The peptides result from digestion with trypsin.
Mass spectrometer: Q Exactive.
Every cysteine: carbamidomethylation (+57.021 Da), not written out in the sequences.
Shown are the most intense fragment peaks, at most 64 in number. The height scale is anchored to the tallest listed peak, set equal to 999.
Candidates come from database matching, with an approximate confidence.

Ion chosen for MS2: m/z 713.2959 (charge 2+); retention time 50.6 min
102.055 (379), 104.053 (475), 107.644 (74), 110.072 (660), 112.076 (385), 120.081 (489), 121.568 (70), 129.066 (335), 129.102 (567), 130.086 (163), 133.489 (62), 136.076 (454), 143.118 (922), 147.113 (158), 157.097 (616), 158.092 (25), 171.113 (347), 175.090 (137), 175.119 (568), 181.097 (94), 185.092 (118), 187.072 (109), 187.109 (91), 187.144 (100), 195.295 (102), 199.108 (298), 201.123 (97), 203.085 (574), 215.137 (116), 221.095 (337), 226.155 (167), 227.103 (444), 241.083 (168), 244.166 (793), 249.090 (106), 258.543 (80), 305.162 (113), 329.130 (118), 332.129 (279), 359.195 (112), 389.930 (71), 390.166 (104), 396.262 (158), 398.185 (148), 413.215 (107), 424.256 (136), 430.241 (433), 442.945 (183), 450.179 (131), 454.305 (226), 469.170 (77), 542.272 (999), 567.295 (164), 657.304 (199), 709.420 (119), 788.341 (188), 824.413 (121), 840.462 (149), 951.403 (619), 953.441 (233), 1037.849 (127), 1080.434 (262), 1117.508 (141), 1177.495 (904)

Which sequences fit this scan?
1) M(ox)TPEYMDGYFR	0.99

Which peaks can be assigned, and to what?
{"102.055": "E immonium", "104.053": "M immonium", "120.081": "F immonium", "136.076": "Y immonium", "158.092": "y1-NH3", "175.119": "y1", "185.092": "b2-CH4SO", "221.095": "a2", "249.090": "b2", "305.162": "y2-NH3", "390.166": "int. PEY", "542.272": "y4", "657.304": "y5", "788.341": "y6", "951.403": "y7", "1080.434": "y8", "1177.495": "y9"}

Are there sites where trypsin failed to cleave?
None were missed.

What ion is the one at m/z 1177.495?
The signal at m/z 1177.495 is annotated y9: the last 9 residues (PEYMDGYFR), charge 1+.

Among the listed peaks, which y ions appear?
y1, y4, y5, y6, y7, y8 and y9.

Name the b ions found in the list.
b2.